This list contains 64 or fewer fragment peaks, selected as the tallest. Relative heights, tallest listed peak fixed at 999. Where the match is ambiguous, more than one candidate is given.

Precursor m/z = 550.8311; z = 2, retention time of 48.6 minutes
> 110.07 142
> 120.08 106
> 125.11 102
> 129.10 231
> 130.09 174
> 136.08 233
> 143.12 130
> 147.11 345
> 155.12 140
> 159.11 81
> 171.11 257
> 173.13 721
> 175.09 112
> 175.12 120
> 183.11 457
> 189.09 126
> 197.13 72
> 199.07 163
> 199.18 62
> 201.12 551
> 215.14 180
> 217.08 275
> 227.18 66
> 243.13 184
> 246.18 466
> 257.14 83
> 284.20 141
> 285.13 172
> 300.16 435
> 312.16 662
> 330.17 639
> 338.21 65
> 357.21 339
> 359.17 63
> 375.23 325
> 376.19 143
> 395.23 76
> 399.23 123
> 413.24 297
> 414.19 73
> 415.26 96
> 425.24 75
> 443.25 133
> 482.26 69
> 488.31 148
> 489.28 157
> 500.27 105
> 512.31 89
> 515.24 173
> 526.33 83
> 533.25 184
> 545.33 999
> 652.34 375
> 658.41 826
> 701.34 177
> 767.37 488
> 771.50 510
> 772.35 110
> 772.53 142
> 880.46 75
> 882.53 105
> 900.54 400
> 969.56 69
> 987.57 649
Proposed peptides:
1. LSELLGIEVK 50%
2. LSELLGLEVK 50%
Mass alone cannot separate the I and L versions.
Observed mass: 1099.648 Da
Fragment annotation for the first candidate:
147.11	y(1)
246.18	y(2)
375.23	y(3)
488.31	y(4)
545.33	y(5)
658.41	y(6)
771.50	y(7)
900.54	y(8)
987.57	y(9)
201.12	b(2)
330.17	b(3)
443.25	b(4)
129.10	y(1)-H2O
130.09	y(1)-NH3
357.21	y(3)-H2O
882.53	y(8)-H2O
969.56	y(9)-H2O
183.11	b(2)-H2O
312.16	b(3)-H2O
425.24	b(4)-H2O
173.13	a(2)
415.26	a(4)
143.12	int(LG-CO)
171.11	int(LG)
189.09	int(SE-CO)
199.07	int(SE-H2O)
199.18	int(LL-CO)
215.14	int(EL-CO)
217.08	int(SE)
227.18	int(LL)
243.13	int(EL)
284.20	int(LLG)
300.16	int(GIE)
399.23	int(GIEV)
413.24	int(ELLG)

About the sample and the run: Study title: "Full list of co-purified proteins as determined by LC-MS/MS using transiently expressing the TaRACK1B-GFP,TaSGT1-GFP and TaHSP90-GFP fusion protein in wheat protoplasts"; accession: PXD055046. The sample was taken from Triticum aestivum. Recorded for this sample: material: protoplasts; genotype: transient expression of TaSGT1-GFP; treatment: bait TaSGT1-GFP; time: 16 h after transfection; extract: immunoprecipitation eluate. The peptides come from proteins digested with trypsin. Frag. method: HCD.